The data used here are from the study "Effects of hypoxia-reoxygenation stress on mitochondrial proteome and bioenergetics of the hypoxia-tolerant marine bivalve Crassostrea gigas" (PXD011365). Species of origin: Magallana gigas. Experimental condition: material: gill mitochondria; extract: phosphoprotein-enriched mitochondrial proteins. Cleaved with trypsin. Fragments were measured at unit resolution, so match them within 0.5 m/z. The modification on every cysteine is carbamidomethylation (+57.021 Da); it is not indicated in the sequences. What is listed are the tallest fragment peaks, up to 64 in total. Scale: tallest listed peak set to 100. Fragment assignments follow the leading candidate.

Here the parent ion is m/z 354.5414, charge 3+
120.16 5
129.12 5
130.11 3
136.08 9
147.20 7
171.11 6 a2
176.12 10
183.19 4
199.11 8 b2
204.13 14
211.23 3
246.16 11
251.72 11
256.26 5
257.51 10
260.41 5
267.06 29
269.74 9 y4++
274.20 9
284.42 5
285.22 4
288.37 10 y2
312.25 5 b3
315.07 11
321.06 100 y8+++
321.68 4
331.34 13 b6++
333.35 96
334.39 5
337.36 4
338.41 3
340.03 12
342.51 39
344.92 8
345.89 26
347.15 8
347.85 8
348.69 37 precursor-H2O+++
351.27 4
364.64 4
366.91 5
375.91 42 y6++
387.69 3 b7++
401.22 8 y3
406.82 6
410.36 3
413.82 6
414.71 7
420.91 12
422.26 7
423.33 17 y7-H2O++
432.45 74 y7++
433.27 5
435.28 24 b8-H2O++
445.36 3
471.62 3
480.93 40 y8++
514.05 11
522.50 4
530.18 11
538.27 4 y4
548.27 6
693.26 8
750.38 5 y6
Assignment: TPLPDHLIR (prob. 0.99)
Elemental formula: C48H80N14O13
Matched intensity: 46%
Bonds covered: 6 of 8
Observed mass: 1060.602 Da
Order taken from the database: P4-D5, I8-R9